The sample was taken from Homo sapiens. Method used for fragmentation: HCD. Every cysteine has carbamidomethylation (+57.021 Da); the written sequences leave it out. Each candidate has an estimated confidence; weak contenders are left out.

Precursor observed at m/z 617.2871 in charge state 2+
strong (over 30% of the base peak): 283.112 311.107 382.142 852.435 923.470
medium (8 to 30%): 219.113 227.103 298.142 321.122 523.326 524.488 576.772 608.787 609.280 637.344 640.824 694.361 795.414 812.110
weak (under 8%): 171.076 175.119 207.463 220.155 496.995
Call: M(ox)YAGTGPEHVR, probability 99%
Modifications: oxidation on M1 | Chemical formula: C52H80N16O17S | Matched intensity: 76% | Bond coverage: 6 of 10 | Organism: Homo sapiens | Neutral mass: 1232.560 Da | Residues the ladder does not order: M1-Y2, P7-V10
Ions assigned: y_8 852.435, y_9 923.470, a_2 283.112, b_2 311.107, b_3 382.142, y_7 795.414, y_6 694.361, y_5 637.344, int PE 227.103, y_1 175.119